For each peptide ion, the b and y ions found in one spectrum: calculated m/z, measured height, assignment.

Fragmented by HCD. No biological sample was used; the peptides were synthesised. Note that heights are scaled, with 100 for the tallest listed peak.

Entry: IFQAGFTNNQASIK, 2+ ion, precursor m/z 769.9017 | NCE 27
147.113	11	y1
260.197	5	y2
261.160	27	b2
347.229	16	y3
389.218	47	b3
418.266	7	y4
460.255	14	b4
517.277	5	b5
546.325	4	y5
639.826	29	y12^2+
660.367	11	y6
664.345	6	b6
713.360	17	y13^2+
774.410	20	y7
875.458	45	y8
1022.527	30	y9
1079.548	100	y10
1150.585	85	y11
1278.644	25	y12
1279.607	4	b12

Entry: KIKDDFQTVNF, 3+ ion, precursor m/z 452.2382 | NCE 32
166.086	100	y1
242.186	9	b2
280.129	12	y2
374.205	7	b6^2+
438.235	11	b7^2+
480.245	22	y4
488.759	10	b8^2+
600.335	12	b5
747.404	12	b6
875.462	18	b7
976.510	6	b8

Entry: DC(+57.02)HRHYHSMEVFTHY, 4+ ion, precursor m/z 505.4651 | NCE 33
182.081	66	y1
276.065	4	b2
284.132	15	y4^2+
319.140	100	y2
333.666	3	y5^2+
336.140	8	b7^3+
353.646	4	b5^2+
365.151	33	b8^3+
408.831	5	b9^3+
413.124	2	b3
420.188	48	y3
435.177	8	b6^2+
451.845	22	b10^3+
503.707	72	b7^2+
547.223	94	b8^2+
567.256	67	y4
612.743	24	b9^2+
666.325	25	y5
677.264	93	b10^2+
706.284	9	b5
726.798	18	b11^2+
795.367	15	y6
800.333	3	b12^2+
869.347	11	b6

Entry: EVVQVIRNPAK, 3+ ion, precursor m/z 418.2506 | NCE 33
147.113	75	y1
158.105	1	y3^2+
218.150	14	y2
229.118	9	b2
293.177	8	y5^2+
315.203	26	y3
349.719	24	y6^2+
399.253	73	y7^2+
429.246	10	y4
463.283	100	y8^2+
512.817	75	y9^2+
562.351	5	y10^2+
585.347	31	y5
698.431	69	y6
797.499	79	y7
925.558	15	y8

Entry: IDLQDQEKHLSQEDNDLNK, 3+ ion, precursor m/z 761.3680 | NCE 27
147.113	56	y1
229.118	92	b2
261.156	28	y2
470.261	42	b4
585.288	37	b5
610.817	51	b10^2+
718.337	39	y6
720.857	45	y12^2+
840.397	34	b14^2+
849.408	41	y14^2+
906.922	100	y15^2+
954.932	48	b16^2+
970.951	80	y16^2+
975.438	52	y8
1027.493	48	y17^2+
1062.470	62	y9
1085.006	79	y18^2+

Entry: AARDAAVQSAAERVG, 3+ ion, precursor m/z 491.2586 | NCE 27
143.081	2	b2
175.108	2	y2
266.148	1	y5^2+
278.646	6	b6^2+
299.183	1	b3
301.666	2	y6^2+
328.180	12	b7^2+
331.209	7	y3
345.182	3	y7^2+
392.209	13	b8^2+
409.212	5	y8^2+
414.210	1	b4
435.725	9	b9^2+
460.251	25	y4
471.244	1	b10^2+
485.247	22	b5
506.762	1	b11^2+
531.289	70	y5
556.284	100	b6
602.326	40	y6
649.334	3	b13^2+
655.352	83	b7
689.358	98	y7
783.411	16	b8
817.416	17	y8
870.443	3	b9
941.480	1	b10